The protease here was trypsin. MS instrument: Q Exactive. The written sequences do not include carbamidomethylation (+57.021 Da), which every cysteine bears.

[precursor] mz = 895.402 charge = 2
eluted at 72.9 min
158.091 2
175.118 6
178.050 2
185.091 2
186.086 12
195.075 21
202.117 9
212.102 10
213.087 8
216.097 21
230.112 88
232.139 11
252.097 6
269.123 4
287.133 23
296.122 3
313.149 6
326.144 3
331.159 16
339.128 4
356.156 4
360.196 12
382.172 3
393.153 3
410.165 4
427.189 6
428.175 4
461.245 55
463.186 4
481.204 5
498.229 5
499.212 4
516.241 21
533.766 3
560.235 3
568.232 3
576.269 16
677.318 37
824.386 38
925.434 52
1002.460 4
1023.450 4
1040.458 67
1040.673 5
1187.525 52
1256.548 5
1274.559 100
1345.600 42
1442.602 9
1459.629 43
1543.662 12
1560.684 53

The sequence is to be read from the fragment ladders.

The precursor at m/z 895.402, charge 2+, has a neutral mass of 1788.789 Da.

y ladder, starting at 19.018 for water plus a proton, read from the C-terminus:
y1 175.118: +156.100 = R
y2 232.139: +57.021 = G
y3 360.196: +128.057 = Q
y4 461.245: +101.049 = T
y5 576.269: +115.024 = D
y6 677.318: +101.049 = T
y7 824.386: +147.068 = F
y8 925.434: +101.048 = T
y9 1040.458: +115.024 = D
y10 1187.525: +147.067 = F
y11 1274.559: +87.034 = S
y12 1345.600: +71.041 = A
y13 1459.629: +114.029 = N
y14 1560.684: +101.055 = T
Remaining mass between the last y ion and MH+: 229.11 = possibly Q + T (order not shown)

b series read N-terminus first; origin at a proton (1.007):
b2 230.112: +229.105 = possibly Q + T (order not shown)
b3 331.159: +101.047 = T
b5 516.241: +185.082 = possibly A + N, or G + Q (order not shown)

The steps fix <229.105>TNASFDTFTDTQGR, where a mass stands for residues that they leave open.

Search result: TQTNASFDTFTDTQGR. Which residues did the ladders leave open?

- TQ: calculated 229.106, observed 229.105
Peptide mass: 1788.791 Da (calculated).

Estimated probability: 0.99
Labelled peaks:
175.118,y1 +R
232.139,y2 +G
360.196,y3 +Q
461.245,y4 +T
576.269,y5 +D
677.318,y6 +T
824.386,y7 +F
925.434,y8 +T
1040.458,y9 +D
1187.525,y10 +F
1274.559,y11 +S
1345.600,y12 +A
1459.629,y13 +N
1560.684,y14 +T
230.112,b2 +TQ
331.159,b3 +T
516.241,b5 +NA
158.091,y1-NH3
1256.548,y11-H2O
1442.602,y13-NH3
1543.662,y14-NH3
212.102,b2-H2O
213.087,b2-NH3
313.149,b3-H2O
427.189,b4-H2O
428.175,b4-NH3
498.229,b5-H2O
499.212,b5-NH3
202.117,a2
186.086,int. NA
216.097,int. TN
269.123,int. TNA-H2O
287.133,int. TNA